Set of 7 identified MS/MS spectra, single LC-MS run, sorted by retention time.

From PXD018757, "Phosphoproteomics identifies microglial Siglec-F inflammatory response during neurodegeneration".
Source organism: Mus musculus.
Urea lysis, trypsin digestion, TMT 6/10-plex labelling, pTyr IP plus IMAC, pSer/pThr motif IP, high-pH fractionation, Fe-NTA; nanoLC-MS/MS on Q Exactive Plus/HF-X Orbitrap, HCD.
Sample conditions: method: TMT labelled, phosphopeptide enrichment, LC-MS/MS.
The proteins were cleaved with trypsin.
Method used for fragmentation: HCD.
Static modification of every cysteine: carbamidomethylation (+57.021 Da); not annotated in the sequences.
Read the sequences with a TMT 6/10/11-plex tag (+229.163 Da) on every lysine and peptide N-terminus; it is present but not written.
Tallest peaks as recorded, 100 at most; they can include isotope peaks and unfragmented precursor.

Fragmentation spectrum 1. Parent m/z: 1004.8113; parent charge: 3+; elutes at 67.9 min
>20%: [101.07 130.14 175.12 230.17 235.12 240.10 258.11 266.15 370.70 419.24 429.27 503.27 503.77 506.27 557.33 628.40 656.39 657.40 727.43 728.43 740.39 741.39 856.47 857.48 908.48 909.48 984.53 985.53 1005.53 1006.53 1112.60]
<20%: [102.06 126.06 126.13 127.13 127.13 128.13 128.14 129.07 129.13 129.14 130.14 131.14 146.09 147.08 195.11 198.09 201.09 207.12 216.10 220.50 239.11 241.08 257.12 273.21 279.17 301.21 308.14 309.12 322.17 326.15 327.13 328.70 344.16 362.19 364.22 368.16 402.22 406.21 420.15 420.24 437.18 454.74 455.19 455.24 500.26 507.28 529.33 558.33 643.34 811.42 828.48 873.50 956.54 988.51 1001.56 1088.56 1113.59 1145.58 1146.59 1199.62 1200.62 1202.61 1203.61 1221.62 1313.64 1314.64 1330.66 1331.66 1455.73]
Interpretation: AQQVAEQQSQQEQGGT[Phospho]PPAPHSPFR
P(correct): 0.99
Runners-up: none in contention
Chemical formula: C122[13C]4H196N38[15N]O45P | Calculated mass: 3011.4090 Da | Explained intensity: 82% | Bonds covered: 18 of 24 | From protein: Rho GTPase-activating protein 33 (Arhgap33, Q80YF9) | Protein positions: 928-952 | Species: Mus musculus
Fragment assignments: y1 at 175.12, y3 at 419.24, y4 at 506.27, y5 at 643.34, y5++ at 322.17, y6 at 740.39, y6++ at 370.70, y7 at 811.42, y7++ at 406.21, y8 at 908.48, y8++ at 454.74, y9++ at 503.27, b1 at 301.21, b2 at 429.27, b3 at 557.33, b4 at 656.39, b5 at 727.43, b6 at 856.47, b7 at 984.53, b8 at 1112.60, b9 at 1199.62, b11 at 1455.73, y3-NH3 at 402.22, y9-NH3 at 988.51, y10-H3PO4 at 1088.56, y11-H3PO4 at 1145.58, y12-H3PO4 at 1202.61, y13-H3PO4 at 1330.66, a1 at 273.21, a3 at 529.33, a4 at 628.40, a6 at 828.48, a7 at 956.54, int. PP at 195.11, int. QS-H2O at 198.09, int. AE at 201.09, int. PH-CO at 207.12, int. QS at 216.10, int. PH at 235.12, int. EQ-H2O at 240.10, int. QQ at 257.12, int. EQ at 258.11, int. PPA at 266.15, int. QQS-H2O at 326.15, int. QQS at 344.16, int. PPAPH at 500.26, Q immonium at 101.07, E immonium at 102.06, intact tag at 230.17, reporter ion at 126.13, reporter ion at 127.13, reporter ion at 127.13, reporter ion at 128.13, reporter ion at 128.14, reporter ion at 129.13, reporter ion at 129.14, reporter ion at 130.14, reporter ion at 130.14, reporter ion at 131.14, y3 M+1 at 420.24, y9++ M+1 at 503.77, y4 M+1 at 507.28, b3 M+1 at 558.33, b4 M+1 at 657.40, b5 M+1 at 728.43, y6 M+1 at 741.39, b6 M+1 at 857.48, y8 M+1 at 909.48, b7 M+1 at 985.53, b8 M+1 at 1113.59, y11-H3PO4 M+1 at 1146.59, b9 M+1 at 1200.62, y12-H3PO4 M+1 at 1203.61

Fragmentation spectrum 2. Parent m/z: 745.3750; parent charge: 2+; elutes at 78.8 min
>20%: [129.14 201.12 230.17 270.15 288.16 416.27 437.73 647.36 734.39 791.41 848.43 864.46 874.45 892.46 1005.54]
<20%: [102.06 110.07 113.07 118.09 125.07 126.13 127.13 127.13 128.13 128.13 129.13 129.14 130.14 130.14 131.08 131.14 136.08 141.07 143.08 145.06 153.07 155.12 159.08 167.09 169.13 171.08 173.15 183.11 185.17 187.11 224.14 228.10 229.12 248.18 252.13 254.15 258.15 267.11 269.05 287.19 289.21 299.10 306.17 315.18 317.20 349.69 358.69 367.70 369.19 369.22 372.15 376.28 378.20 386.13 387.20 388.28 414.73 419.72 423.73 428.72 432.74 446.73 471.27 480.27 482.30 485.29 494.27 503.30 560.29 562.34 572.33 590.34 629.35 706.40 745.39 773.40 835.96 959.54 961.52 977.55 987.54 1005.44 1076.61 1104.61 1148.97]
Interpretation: SVSSGSGTLVST[Phospho]V
P(correct): 0.98
Runners-up: none in contention
Chemical formula: C56[13C]4H106N14[15N]O26P | Calculated mass: 1488.7276 Da | Explained intensity: 70% | Bonds covered: 12 of 12
Fragment assignments: y1 at 118.09, y2 at 299.10, y3 at 386.13, b1 at 317.20, b2 at 416.27, b3 at 503.30, b4 at 590.34, b5 at 647.36, b6 at 734.39, b7 at 791.41, b8 at 892.46, b9 at 1005.54, b10 at 1104.61, y2-H3PO4 at 201.12, y3-H3PO4 at 288.16, b3-H2O at 485.29, b4-H2O at 572.33, b5-H2O at 629.35, b7-H2O at 773.40, b8-H2O at 874.45, b9-H2O at 987.54, a1 at 289.21, a2 at 388.28, a4 at 562.34, a6 at 706.40, a8 at 864.46, a9 at 977.55, a10 at 1076.61, int. GT-CO at 131.08, int. GT-H2O at 141.07, int. SG at 145.06, int. GT at 159.08, int. VS at 187.11, int. ST[Phospho] at 269.05, intact tag at 230.17, reporter ion at 126.13, reporter ion at 127.13, reporter ion at 127.13, reporter ion at 128.13, reporter ion at 128.13, reporter ion at 129.13, reporter ion at 129.14, reporter ion at 129.14, reporter ion at 130.14, reporter ion at 130.14, reporter ion at 131.14

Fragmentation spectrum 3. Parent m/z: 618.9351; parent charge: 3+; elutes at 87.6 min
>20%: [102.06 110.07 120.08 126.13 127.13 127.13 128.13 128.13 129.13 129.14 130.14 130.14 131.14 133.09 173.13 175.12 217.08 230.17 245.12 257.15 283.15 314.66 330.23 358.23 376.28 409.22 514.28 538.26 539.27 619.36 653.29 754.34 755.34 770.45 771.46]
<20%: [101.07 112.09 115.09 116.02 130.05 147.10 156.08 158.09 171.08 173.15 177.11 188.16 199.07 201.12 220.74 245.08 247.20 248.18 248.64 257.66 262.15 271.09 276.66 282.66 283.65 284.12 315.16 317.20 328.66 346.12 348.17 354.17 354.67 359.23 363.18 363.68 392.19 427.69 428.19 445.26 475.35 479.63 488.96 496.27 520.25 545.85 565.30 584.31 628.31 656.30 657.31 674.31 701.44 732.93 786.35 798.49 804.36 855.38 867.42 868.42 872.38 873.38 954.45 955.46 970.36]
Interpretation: QSS[Phospho]CESITDEFSR
P(correct): 0.90
Runners-up: QS[Phospho]SCESITDEFSR (0.05)
Chemical formula: C69[13C]4H117N19[15N]O32PS | Calculated mass: 1853.7706 Da | Explained intensity: 64% | Bonds covered: 10 of 12 | From protein: A-kinase anchor protein SPHKAP (Sphkap, Q6NSW3) | Protein positions: 1104-1116 | Species: Mus musculus
Fragment assignments under the best match: y1 at 175.12, y2 at 262.15, y3 at 409.22, y4 at 538.26, y5 at 653.29, y6 at 754.34, y7 at 867.42, y8 at 954.45, b1 at 358.23, b2 at 445.26, y1-NH3 at 158.09, y2-NH3 at 245.12, y3-NH3 at 392.19, y4-H2O at 520.25, b3-H3PO4 at 514.28, b4-H3PO4 at 674.31, b6-H2O at 970.36, a1 at 330.23, int. TDE at 346.12, Q immonium at 101.07, E immonium at 102.06, R-NH3 immonium at 112.09, F immonium at 120.08, intact tag at 230.17, reporter ion at 126.13, reporter ion at 127.13, reporter ion at 127.13, reporter ion at 128.13, reporter ion at 128.13, reporter ion at 129.13, reporter ion at 129.14, reporter ion at 130.14, reporter ion at 130.14, reporter ion at 131.14, b1 M+1 at 359.23, y4 M+1 at 539.27, y6 M+1 at 755.34, y8 M+1 at 955.46

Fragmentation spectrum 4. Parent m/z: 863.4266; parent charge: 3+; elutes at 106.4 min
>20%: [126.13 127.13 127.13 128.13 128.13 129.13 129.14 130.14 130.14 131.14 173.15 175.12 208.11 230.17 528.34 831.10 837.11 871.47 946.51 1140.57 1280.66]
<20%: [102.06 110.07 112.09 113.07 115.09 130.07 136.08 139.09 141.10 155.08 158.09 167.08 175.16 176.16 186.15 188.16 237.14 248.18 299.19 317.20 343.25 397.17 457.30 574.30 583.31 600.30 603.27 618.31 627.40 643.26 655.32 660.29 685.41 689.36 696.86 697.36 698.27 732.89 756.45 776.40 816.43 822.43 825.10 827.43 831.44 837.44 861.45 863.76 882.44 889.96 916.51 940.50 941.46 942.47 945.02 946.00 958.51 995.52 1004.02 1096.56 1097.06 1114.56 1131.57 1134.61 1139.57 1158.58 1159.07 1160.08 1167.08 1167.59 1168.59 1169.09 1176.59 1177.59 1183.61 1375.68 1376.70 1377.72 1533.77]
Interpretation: S[Phospho]WDLGGISAPRPTPALGPGCNR
P(correct): 0.99
Runners-up: none in contention
Chemical formula: C106[13C]4H176N32[15N]O35PS | Calculated mass: 2587.2569 Da | Explained intensity: 43% | Bonds covered: 8 of 21 | From protein: PH and SEC7 domain-containing protein 1 (Psd, Q5DTT2) | Protein positions: 126-147 | Species: Mus musculus
Fragment assignments: y1 at 175.12, y5 at 603.27, y6 at 660.29, y9 at 941.46, y11 at 1139.57, y13++ at 696.86, y19++ at 946.00, y21++ at 1096.56, b1 at 397.17, b3 at 698.27, y1-NH3 at 158.09, y6-NH3 at 643.26, y13-NH3 at 1375.68, y15-NH3 at 1533.77, b3-H3PO4 at 600.30, b6-H3PO4 at 827.43, b7-H3PO4 at 940.50, R-NH3 immonium at 112.09, intact tag at 230.17, reporter ion at 126.13, reporter ion at 127.13, reporter ion at 127.13, reporter ion at 128.13, reporter ion at 128.13, reporter ion at 129.13, reporter ion at 129.14, reporter ion at 130.14, reporter ion at 130.14, reporter ion at 131.14, y13++ M+1 at 697.36, y9 M+1 at 942.47, y21++ M+1 at 1097.06, y11 M+1 at 1140.57

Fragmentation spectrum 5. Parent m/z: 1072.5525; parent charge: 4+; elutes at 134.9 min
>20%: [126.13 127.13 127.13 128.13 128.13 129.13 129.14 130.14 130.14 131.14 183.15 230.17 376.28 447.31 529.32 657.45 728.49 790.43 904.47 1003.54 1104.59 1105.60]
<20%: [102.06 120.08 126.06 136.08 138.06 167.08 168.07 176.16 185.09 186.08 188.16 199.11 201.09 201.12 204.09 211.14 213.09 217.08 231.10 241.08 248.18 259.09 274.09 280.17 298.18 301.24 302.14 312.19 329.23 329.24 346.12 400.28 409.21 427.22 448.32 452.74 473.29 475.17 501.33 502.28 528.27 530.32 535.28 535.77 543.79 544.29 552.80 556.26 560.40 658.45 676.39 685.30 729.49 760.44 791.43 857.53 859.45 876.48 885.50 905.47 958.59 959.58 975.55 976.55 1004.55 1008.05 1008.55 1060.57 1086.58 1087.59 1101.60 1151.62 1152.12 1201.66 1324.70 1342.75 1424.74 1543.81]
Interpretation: VAEFNNVTPLSEEEVTSVKDMS[Phospho]PSAETEAPLAK
P(correct): 0.90
Runners-up: none in contention
Chemical formula: C175[13C]12H304N40[15N]3O66PS | Calculated mass: 4286.1526 Da | Explained intensity: 85% | Bonds covered: 16 of 32 | From protein: Microtubule-associated protein 4 (Map4, P27546) | Protein positions: 496-528 | Species: Mus musculus
Fragment assignments: y1 at 376.28, y2 at 447.31, y3 at 560.40, y4 at 657.45, y4++ at 329.23, y5 at 728.49, y6 at 857.53, y7 at 958.59, y11 at 1342.75, b1 at 329.24, b2 at 400.28, b3 at 529.32, b4 at 676.39, b5 at 790.43, b6 at 904.47, b7 at 1003.54, b8 at 1104.59, y15-H3PO4++ at 1008.05, y18-H3PO4++ at 1151.62, b8-H2O at 1086.58, a1 at 301.24, a3 at 501.33, a6 at 876.48, a7 at 975.55, int. PS-H2O at 167.08, int. PL-CO at 183.15, int. PS at 185.09, int. TP at 199.11, int. AE at 201.09, int. VT at 201.12, int. PL at 211.14, int. ET-H2O at 213.09, int. SE at 217.08, int. ET at 231.10, int. EE-H2O at 241.08, int. EE at 259.09, int. VTP-H2O at 280.17, int. VTP at 298.18, int. AET at 302.14, int. TPL at 312.19, int. SEE at 346.12, int. PLSE at 427.22, int. KD at 473.29, int. SEEE at 475.17, int. PLSEE at 556.26, int. PLSEEE at 685.30, E immonium at 102.06, F immonium at 120.08, intact tag at 230.17, reporter ion at 126.13, reporter ion at 127.13, reporter ion at 127.13, reporter ion at 128.13, reporter ion at 128.13, reporter ion at 129.13, reporter ion at 129.14, reporter ion at 130.14, reporter ion at 130.14, reporter ion at 131.14, y2 M+1 at 448.32, b3 M+1 at 530.32, y4 M+1 at 658.45, y5 M+1 at 729.49, b5 M+1 at 791.43, b6 M+1 at 905.47, a7 M+1 at 976.55, b7 M+1 at 1004.55, y15-H3PO4++ M+1 at 1008.55, b8-H2O M+1 at 1087.59, b8 M+1 at 1105.60, y18-H3PO4++ M+1 at 1152.12

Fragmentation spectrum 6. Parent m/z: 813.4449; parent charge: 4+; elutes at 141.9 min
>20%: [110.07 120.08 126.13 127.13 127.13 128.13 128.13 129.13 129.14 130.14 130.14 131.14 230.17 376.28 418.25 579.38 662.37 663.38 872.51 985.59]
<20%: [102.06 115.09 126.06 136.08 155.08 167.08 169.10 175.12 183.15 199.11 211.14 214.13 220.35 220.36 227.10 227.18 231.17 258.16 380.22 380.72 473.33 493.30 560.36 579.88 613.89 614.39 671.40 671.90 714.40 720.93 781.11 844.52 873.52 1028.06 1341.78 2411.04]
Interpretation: TSPFPILLSFENHVDS[Phospho]PKQQAK
P(correct): 0.90
Runners-up: none in contention
Chemical formula: C137[13C]12H236N32[15N]3O43P | Calculated mass: 3249.7408 Da | Explained intensity: 86% | Bonds covered: 6 of 21
Fragment assignments: y1 at 376.28, y6++ at 579.38, b2 at 418.25, b4 at 662.37, b6 at 872.51, b7 at 985.59, y7-H3PO4++ at 613.89, y8-H3PO4 at 1341.78, y8-H3PO4++ at 671.40, y9-H3PO4++ at 720.93, y14-H3PO4++ at 1028.06, a6 at 844.52, int. PI-CO at 183.15, int. PI at 211.14, int. IL at 227.18, E immonium at 102.06, H immonium at 110.07, F immonium at 120.08, intact tag at 230.17, reporter ion at 126.13, reporter ion at 127.13, reporter ion at 127.13, reporter ion at 128.13, reporter ion at 128.13, reporter ion at 129.13, reporter ion at 129.14, reporter ion at 130.14, reporter ion at 130.14, reporter ion at 131.14, intact tag M+1 at 231.17, y6++ M+1 at 579.88, y7-H3PO4++ M+1 at 614.39, b4 M+1 at 663.38, y8-H3PO4++ M+1 at 671.90, b6 M+1 at 873.52

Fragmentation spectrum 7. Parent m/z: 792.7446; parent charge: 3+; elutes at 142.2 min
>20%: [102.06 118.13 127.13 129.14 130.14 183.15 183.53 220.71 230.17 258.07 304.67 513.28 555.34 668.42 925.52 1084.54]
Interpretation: LPDLQEIGVPLYES[Phospho]PPGSR
P(correct): 0.85
Runners-up: none in contention
Chemical formula: C101[13C]4H168N24[15N]O35P | Calculated mass: 2375.1977 Da | Explained intensity: 64% | Bonds covered: 4 of 18 | From protein: Protocadherin-8 (Pcdh8, Q7TSK3) | Protein positions: 1040-1058 | Species: Mus musculus
Fragment assignments: y5 at 513.28, b3 at 555.34, b4 at 668.42, b6 at 925.52, y10-H3PO4 at 1084.54, E immonium at 102.06, intact tag at 230.17, reporter ion at 127.13, reporter ion at 129.14, reporter ion at 130.14